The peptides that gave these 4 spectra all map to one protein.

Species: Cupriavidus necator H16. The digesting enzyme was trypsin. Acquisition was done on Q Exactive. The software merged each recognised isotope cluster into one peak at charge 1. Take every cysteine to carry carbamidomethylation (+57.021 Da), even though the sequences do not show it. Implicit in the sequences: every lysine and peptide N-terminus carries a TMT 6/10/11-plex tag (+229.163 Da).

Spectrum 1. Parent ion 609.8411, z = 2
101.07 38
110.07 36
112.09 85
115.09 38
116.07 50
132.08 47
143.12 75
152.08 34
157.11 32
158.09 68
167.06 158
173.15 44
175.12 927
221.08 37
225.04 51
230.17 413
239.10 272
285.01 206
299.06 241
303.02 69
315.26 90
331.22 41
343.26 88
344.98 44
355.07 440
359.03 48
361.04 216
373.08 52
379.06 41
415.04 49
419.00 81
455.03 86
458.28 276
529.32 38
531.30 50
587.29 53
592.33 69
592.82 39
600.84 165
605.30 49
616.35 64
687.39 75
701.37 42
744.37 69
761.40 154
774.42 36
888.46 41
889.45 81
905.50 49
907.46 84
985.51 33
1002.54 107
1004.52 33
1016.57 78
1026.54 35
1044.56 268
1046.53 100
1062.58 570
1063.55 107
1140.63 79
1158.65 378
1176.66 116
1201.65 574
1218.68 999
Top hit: IDASASNRR - confident
Matched peaks:
1218.68  precursor
175.12  y1
230.17  intact tag
458.28  b2
1044.56  b8
600.84  precursor-H2O++
761.40  y7
315.26  a1
343.26  b1
112.09  R-NH3 immonium
1016.57  a8
687.39  b5
744.37  y7-NH3
158.09  y1-NH3
616.35  b4
888.46  b7
331.22  y2
529.32  b3
774.42  b6
157.11  y1-H2O

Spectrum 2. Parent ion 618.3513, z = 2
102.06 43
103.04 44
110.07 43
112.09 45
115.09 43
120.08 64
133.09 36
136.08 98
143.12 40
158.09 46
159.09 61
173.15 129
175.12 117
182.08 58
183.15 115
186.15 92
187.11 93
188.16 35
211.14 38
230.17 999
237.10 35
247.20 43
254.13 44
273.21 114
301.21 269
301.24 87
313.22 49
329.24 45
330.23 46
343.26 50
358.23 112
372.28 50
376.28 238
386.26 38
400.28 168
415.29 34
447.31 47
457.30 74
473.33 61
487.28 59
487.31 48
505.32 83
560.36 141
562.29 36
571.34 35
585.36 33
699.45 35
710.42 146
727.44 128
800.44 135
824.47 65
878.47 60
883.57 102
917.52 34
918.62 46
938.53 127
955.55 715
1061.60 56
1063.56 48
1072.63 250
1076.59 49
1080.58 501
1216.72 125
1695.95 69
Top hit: QVNRIDVY - confident
Matched peaks:
230.17  intact tag
955.55  b6
710.42  b4-NH3
727.44  b4
938.53  b6-NH3
358.23  b1
136.08  Y immonium
457.30  b2
878.47  y7
182.08  y1
330.23  a1
112.09  R-NH3 immonium
699.45  a4
571.34  b3

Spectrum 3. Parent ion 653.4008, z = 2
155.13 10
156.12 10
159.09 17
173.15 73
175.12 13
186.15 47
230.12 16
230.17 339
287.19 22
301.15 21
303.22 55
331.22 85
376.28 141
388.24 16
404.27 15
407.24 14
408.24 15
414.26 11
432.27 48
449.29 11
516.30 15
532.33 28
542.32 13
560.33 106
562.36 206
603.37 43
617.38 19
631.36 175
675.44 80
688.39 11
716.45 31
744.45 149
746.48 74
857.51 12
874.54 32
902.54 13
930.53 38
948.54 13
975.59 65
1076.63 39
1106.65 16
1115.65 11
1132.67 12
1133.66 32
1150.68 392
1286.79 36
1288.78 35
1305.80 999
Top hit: TTQAIWK - confident
Matched peaks:
1305.80  precursor
230.17  intact tag
562.36  y2
631.36  b4
744.45  b5
376.28  y1
560.33  b3
331.22  b1
675.44  y3
746.48  y4
975.59  y6
303.22  a1
432.27  b2
603.37  a4
930.53  b6
874.54  y5
716.45  a5
532.33  a3
301.15  int TQA
159.09  W immonium
404.27  a2
542.32  b3-H2O
902.54  a6
857.51  y5-NH3
414.26  b2-H2O

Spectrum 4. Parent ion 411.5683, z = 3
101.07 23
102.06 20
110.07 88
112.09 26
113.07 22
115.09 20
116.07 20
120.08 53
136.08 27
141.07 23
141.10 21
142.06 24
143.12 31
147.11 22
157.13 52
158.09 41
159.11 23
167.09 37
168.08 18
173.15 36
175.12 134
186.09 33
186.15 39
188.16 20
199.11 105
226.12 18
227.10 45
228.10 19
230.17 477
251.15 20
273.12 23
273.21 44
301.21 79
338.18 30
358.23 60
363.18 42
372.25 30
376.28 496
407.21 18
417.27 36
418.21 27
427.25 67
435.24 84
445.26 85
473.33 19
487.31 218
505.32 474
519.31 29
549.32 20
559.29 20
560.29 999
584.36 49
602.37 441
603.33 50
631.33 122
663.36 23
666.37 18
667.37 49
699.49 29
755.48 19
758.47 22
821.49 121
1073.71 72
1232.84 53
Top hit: AGSDAPEK - confident
Matched peaks:
560.29  b4
376.28  y1
230.17  intact tag
505.32  y2
602.37  y3
487.31  y2-H2O
631.33  b5
199.11  int PE-CO
445.26  b3
301.21  b1
427.25  b3-H2O
358.23  b2
603.33  a5
584.36  y3-H2O
227.10  int PE
273.21  a1
417.27  a3
102.06  E immonium

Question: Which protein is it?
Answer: ABC-type transporter, periplasmic component: NitT family (H16_A0359, Q0KER1).

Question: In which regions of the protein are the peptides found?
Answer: AGSDAPEK (58-65), TTQAIWK (255-261), IDASASNRR (296-304), QVNRIDVY (386-393).

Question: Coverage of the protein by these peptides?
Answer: Covered: 32 of 436 residues = 7%.